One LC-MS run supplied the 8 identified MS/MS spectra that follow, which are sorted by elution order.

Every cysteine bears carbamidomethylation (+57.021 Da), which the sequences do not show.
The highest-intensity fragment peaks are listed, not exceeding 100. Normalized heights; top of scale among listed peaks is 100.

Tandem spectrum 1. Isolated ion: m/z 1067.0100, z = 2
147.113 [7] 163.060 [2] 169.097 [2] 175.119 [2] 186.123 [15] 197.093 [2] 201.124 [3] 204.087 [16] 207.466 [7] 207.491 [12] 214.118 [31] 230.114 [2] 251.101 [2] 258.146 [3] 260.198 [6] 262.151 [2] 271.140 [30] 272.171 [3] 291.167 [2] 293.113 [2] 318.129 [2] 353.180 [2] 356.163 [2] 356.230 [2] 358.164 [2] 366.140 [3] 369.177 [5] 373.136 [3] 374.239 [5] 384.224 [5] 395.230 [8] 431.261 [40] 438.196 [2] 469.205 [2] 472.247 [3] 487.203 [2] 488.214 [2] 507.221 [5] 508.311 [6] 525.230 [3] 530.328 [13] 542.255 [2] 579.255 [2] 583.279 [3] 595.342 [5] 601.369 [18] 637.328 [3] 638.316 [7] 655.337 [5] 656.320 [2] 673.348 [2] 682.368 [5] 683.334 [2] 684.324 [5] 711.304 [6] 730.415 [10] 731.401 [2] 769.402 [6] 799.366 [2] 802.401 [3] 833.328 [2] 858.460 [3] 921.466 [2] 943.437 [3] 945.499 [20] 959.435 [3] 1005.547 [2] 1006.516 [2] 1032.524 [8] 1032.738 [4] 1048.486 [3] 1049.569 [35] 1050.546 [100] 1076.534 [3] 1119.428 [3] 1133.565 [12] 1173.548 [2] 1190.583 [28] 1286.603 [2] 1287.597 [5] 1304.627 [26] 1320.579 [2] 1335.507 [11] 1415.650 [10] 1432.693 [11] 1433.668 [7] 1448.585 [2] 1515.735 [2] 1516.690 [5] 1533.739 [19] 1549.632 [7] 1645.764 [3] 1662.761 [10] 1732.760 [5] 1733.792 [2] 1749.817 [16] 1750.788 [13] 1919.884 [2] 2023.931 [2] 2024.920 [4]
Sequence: NVGLSETQNGGMSQEAVGNIK (prob. 0.99)
Annotated peaks: 147.113 is y1 | 260.198 is y2 | 374.239 is y3 | 431.261 is y4 | 530.328 is y5 | 601.369 is y6 | 730.415 is y7 | 858.460 is y8 | 945.499 is y9 | 1076.534 is y10 | 1133.565 is y11 | 1190.583 is y12 | 1304.627 is y13 | 1432.693 is y14 | 1533.739 is y15 | 1662.761 is y16 | 1749.817 is y17 | 1919.884 is y19 | 214.118 is b2 | 271.140 is b3 | 384.224 is b4 | 943.437 is b9 | 356.230 is y3-H2O | 1173.548 is y12-NH3 | 1286.603 is y13-H2O | 1287.597 is y13-NH3 | 1415.650 is y14-NH3 | 1515.735 is y15-H2O | 1516.690 is y15-NH3 | 1645.764 is y16-NH3 | 1732.760 is y17-NH3 | 197.093 is b2-NH3 | 583.279 is b6-NH3 | 683.334 is b7-H2O | 684.324 is b7-NH3 | 186.123 is a2 | 201.124 is internal LS | 230.114 is internal TQ | 258.146 is internal GLS | 318.129 is internal SET

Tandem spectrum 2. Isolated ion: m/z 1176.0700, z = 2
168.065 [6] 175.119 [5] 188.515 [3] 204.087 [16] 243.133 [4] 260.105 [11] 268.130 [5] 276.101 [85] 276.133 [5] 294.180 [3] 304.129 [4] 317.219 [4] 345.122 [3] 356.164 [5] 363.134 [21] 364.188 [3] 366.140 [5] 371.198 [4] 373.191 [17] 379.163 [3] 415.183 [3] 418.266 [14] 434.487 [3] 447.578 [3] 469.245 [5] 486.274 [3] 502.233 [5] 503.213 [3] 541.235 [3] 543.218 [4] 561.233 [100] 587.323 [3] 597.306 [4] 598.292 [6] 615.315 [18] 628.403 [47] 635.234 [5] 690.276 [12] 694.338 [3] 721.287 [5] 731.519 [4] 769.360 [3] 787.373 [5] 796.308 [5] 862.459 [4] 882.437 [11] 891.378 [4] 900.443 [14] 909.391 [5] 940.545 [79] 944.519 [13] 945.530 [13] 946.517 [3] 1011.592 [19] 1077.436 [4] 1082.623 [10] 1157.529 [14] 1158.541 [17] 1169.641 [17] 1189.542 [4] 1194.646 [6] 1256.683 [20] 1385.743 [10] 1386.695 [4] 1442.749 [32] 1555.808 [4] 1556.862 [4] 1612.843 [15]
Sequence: SSFSSDQGLGESSAAPSQPITAVK (prob. 0.99)
Annotated peaks: 317.219 is y3 | 418.266 is y4 | 628.403 is y6 | 940.545 is y9 | 1011.592 is y10 | 1082.623 is y11 | 1169.641 is y12 | 1256.683 is y13 | 1385.743 is y14 | 1442.749 is y15 | 1555.808 is y16 | 1612.843 is y17 | 796.308 is b8 | 909.391 is b9 | 862.459 is y18-NH3^2 | 304.129 is b3-H2O | 721.287 is b7-H2O | 891.378 is b9-H2O | 1077.436 is b11-H2O

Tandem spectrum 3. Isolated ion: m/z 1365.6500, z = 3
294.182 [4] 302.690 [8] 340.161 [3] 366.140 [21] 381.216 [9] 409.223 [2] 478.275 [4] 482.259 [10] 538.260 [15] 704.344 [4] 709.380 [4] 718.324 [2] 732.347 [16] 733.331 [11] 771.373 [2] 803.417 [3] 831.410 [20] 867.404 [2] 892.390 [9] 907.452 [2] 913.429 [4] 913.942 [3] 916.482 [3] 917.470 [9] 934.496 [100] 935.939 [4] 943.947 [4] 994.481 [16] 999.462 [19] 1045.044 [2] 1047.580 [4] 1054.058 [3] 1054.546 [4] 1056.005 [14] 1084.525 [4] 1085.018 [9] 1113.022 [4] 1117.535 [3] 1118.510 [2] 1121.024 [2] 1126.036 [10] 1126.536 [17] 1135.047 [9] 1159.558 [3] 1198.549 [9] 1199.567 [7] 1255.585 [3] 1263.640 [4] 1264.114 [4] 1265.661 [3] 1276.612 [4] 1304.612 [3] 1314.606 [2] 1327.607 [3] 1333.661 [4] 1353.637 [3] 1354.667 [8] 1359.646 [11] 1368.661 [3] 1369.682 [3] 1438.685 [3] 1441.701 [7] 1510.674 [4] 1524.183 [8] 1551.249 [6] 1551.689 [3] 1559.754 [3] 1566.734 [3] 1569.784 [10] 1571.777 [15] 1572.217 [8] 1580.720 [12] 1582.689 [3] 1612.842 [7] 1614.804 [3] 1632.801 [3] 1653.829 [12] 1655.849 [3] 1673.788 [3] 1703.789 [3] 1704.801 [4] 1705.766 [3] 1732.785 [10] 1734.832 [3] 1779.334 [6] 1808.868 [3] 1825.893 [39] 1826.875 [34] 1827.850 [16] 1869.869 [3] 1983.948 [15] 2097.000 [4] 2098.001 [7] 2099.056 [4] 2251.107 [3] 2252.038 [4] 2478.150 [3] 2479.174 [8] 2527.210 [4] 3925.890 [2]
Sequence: AISHEGHVYGFGLSNYHQLGTPGTESCFIPQNLTSFK as its M+1 isotope (prob. 0.90)
Annotated peaks: 294.182 is y2 | 381.216 is y3 | 482.259 is y4 | 709.380 is y6 | 934.496 is y8 | 1047.580 is y9 | 1354.667 is y11 | 1441.701 is y12 | 1825.893 is y16 | 913.429 is y16^2 | 1983.948 is y18 | 2097.000 is y19 | 409.223 is b4 | 538.260 is b5 | 732.347 is b7 | 831.410 is b8 | 994.481 is b9 | 1198.549 is b11 | 1255.585 is b12 | 1368.661 is b13 | 1732.785 is b16 | 1869.869 is b17 | 999.462 is b18^2 | 1056.005 is b19^2 | 1084.525 is b20^2 | 1135.047 is b21^2 | 1524.183 is b28^2 | 1580.720 is b29^2 | 916.482 is y8-H2O | 917.470 is y8-NH3 | 1808.868 is y16-NH3 | 2251.107 is b21-H2O | 2252.038 is b21-NH3 | 1126.036 is b21-H2O^2 | 1126.536 is b21-NH3^2 | 1572.217 is b29-NH3^2 | 704.344 is a7 | 803.417 is a8 | 1704.801 is a16 | 1359.646 is parent-NH3^3 | 340.161 is internal PQN | 1085.018 is b20^2 M+1 | 2098.001 is y19 M+1

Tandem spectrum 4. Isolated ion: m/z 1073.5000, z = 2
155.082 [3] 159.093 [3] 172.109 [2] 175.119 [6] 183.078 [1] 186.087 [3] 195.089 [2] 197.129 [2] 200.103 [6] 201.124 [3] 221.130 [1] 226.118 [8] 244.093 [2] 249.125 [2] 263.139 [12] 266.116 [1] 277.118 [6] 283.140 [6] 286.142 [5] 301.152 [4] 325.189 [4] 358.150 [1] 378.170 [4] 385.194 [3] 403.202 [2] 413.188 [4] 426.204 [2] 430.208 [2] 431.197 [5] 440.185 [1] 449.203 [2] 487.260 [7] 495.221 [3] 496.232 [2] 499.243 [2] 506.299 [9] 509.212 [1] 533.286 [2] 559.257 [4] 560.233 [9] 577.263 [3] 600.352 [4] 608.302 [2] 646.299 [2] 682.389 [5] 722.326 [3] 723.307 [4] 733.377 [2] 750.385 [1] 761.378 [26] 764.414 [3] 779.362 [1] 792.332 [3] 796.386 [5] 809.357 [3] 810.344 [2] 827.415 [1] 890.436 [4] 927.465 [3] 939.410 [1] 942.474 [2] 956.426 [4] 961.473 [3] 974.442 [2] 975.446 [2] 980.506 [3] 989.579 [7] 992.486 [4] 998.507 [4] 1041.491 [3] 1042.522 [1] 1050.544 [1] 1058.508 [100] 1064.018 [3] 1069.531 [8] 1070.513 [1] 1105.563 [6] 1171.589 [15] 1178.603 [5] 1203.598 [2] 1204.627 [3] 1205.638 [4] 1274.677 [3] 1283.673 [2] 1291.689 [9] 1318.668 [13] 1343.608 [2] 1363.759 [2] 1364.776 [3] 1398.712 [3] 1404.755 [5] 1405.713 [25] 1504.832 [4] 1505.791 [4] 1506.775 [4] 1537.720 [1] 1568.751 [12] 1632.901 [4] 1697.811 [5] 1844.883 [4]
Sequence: QATFEYSFIPAEPMGGRPF as its M+1 isotope (prob. 0.90)
Annotated peaks: 263.139 is y2 | 533.286 is y5 | 761.378 is y7 | 890.436 is y8 | 961.473 is y9 | 1058.508 is y10 | 1171.589 is y11 | 1318.668 is y12 | 1405.713 is y13 | 1568.751 is y14 | 1697.811 is y15 | 1844.883 is y16 | 200.103 is b2 | 301.152 is b3 | 577.263 is b5 | 974.442 is b8 | 1041.491 is y10-NH3 | 183.078 is b2-NH3 | 283.140 is b3-H2O | 430.208 is b4-H2O | 431.197 is b4-NH3 | 559.257 is b5-H2O | 560.233 is b5-NH3 | 722.326 is b6-H2O | 723.307 is b6-NH3 | 809.357 is b7-H2O | 810.344 is b7-NH3 | 956.426 is b8-H2O | 172.109 is a2 | 1064.018 is parent-H2O^2 | 221.130 is internal TF-CO | 249.125 is internal TF | 277.118 is internal FE | 378.170 is internal TFE | 440.185 is internal FEY | 449.203 is internal ATFE | 975.446 is b8 M+1

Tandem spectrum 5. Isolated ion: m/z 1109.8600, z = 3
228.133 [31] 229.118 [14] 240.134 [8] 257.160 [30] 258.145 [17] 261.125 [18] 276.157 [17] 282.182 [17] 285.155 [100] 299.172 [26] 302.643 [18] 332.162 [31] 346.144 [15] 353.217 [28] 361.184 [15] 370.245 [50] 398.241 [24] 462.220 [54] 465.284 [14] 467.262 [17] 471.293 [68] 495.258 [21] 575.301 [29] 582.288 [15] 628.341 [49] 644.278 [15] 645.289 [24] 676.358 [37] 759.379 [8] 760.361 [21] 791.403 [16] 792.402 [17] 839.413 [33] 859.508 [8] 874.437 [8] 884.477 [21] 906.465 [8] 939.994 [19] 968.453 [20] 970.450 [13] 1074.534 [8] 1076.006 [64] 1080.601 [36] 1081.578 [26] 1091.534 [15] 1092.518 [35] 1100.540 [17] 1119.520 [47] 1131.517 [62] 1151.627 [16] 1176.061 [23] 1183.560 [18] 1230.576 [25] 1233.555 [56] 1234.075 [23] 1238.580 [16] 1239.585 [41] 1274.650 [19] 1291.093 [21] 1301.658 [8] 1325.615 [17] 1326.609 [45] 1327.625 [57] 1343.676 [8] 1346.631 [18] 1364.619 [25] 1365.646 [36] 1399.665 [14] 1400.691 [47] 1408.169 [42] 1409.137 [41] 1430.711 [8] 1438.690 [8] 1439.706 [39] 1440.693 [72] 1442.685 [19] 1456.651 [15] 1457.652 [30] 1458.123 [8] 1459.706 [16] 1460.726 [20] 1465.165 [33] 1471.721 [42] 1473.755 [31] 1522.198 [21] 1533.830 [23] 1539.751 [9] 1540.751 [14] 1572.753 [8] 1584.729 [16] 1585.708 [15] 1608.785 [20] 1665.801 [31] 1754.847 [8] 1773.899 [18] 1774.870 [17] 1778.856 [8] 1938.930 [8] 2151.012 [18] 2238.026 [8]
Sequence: GGVALNSFDDLSPDCLGHAGLVYEYTLGEEK as its M+1 isotope (prob. 0.85)
Annotated peaks: 276.157 is y2 | 462.220 is y4 | 575.301 is y5 | 676.358 is y6 | 839.413 is y7 | 968.453 is y8 | 1131.517 is y9 | 1230.576 is y10 | 1343.676 is y11 | 1400.691 is y12 | 1471.721 is y13 | 1608.785 is y14 | 1665.801 is y15 | 1938.930 is y17 | 2151.012 is y19 | 1076.006 is y19^2 | 2238.026 is y20 | 1119.520 is y20^2 | 1176.061 is y21^2 | 1233.555 is y22^2 | 1291.093 is y23^2 | 1364.619 is y24^2 | 1465.165 is y26^2 | 285.155 is b4 | 398.241 is b5 | 258.145 is y2-H2O | 1456.651 is y26-NH3^2 | 495.258 is b6-NH3 | 582.288 is b7-NH3 | 257.160 is a4 | 370.245 is a5 | 228.133 is internal GVA | 299.172 is internal ALN

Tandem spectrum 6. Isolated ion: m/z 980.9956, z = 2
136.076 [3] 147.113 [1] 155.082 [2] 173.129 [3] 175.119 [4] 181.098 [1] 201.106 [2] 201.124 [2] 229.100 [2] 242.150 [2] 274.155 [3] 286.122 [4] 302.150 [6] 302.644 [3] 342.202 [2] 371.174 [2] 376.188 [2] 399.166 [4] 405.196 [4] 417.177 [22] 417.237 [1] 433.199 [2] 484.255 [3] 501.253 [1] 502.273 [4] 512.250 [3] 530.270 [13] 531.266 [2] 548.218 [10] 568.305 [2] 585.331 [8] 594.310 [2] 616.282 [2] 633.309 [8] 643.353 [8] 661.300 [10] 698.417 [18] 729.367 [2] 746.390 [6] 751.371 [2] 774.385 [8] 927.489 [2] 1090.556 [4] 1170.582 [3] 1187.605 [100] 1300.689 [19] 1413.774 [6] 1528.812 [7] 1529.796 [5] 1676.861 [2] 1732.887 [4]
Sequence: MPGFDIIPYNDLPALER (prob. 0.99)
Annotated peaks: 175.119 is y1 | 585.331 is y5 | 698.417 is y6 | 927.489 is y8 | 1090.556 is y9 | 1187.605 is y10 | 594.310 is y10^2 | 1300.689 is y11 | 1413.774 is y12 | 1528.812 is y13 | 1732.887 is y15 | 229.100 is b2 | 286.122 is b3 | 548.218 is b5 | 661.300 is b6 | 774.385 is b7 | 568.305 is y5-NH3 | 1170.582 is y10-NH3 | 201.106 is a2 | 633.309 is a6 | 746.390 is a7 | 155.082 is internal PG | 302.150 is internal PGF | 342.202 is internal DII | 376.188 is internal FDI | 417.177 is internal PGFD | 136.076 is Imm-Y

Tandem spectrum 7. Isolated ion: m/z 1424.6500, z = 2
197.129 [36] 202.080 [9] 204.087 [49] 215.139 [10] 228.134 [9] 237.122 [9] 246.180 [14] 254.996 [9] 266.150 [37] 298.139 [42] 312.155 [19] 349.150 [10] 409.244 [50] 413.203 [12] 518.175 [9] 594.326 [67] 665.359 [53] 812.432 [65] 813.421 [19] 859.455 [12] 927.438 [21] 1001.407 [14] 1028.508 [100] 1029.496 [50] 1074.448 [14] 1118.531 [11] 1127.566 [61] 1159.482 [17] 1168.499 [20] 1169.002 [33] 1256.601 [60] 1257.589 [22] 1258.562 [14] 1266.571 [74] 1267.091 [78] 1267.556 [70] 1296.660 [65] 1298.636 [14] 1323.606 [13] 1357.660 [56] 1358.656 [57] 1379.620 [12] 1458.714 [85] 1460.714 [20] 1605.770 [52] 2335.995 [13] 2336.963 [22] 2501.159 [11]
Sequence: SLPVCPVDASGCFTTEVTDFAGQYVK (prob. 0.90)
Annotated peaks: 246.180 is y2 | 409.244 is y3 | 594.326 is y5 | 665.359 is y6 | 812.432 is y7 | 1028.508 is y9 | 1127.566 is y10 | 1256.601 is y11 | 1357.660 is y12 | 1458.714 is y13 | 1605.770 is y14 | 1267.091 is y23-H2O^2 | 1267.556 is y23-NH3^2 | 197.129 is internal PV | 312.155 is internal PVD | 349.150 is internal GQY | 1358.656 is y12 M+1

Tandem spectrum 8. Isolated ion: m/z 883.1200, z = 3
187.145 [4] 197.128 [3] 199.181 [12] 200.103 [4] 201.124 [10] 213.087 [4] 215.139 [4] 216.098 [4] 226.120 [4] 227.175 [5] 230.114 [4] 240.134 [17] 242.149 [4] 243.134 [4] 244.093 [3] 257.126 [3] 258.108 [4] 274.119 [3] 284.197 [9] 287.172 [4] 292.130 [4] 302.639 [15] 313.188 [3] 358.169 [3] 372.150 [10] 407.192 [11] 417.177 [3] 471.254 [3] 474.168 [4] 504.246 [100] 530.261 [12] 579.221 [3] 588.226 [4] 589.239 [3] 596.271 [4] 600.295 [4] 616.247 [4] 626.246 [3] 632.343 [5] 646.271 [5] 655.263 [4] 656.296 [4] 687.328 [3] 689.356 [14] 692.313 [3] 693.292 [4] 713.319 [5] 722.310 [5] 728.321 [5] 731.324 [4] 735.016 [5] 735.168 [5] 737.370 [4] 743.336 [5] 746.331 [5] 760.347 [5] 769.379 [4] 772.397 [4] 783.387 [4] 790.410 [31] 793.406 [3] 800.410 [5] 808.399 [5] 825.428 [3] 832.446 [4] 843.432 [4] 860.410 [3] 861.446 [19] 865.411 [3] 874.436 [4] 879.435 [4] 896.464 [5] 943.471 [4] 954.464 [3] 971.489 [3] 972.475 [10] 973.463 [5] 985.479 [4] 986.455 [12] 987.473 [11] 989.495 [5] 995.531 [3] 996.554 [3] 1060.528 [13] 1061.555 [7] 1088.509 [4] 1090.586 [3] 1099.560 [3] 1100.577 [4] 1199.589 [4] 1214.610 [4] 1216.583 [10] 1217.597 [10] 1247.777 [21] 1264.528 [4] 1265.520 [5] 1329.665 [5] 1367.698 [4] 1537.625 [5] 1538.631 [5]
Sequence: ASVPDGFLSELTQQLAQATGKPPQY as its M+1 isotope (prob. 0.90)
Annotated peaks: 407.192 is y3 | 504.246 is y4 | 632.343 is y5 | 689.356 is y6 | 790.410 is y7 | 861.446 is y8 | 989.495 is y9 | 1060.528 is y10 | 874.436 is b9 | 1217.597 is b12 | 292.130 is y2-H2O | 772.397 is y7-H2O | 843.432 is y8-H2O | 971.489 is y9-H2O | 972.475 is y9-NH3 | 240.134 is b3-H2O | 656.296 is b7-H2O | 769.379 is b8-H2O | 985.479 is b10-H2O | 1199.589 is b12-H2O | 230.114 is internal ATG | 287.172 is internal TGK | 313.188 is internal QLA | 358.169 is internal TQQ | 417.177 is internal PDGF | 471.254 is internal LTQQ | 530.261 is internal PDGFL

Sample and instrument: The material is from Homo sapiens. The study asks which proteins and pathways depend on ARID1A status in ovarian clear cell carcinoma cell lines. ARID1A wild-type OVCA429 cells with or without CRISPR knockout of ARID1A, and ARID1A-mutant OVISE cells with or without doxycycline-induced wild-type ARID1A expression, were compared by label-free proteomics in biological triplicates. Sample details: strain: OVISE; material: cultured cells; genotype: ARID1A mutant with tet-inducible wild-type ARID1A; treatment: vehicle (DMSO); time: 96 h; medium: RPMI 1640 with 10% fetal calf serum. Peptides were fragmented with HCD.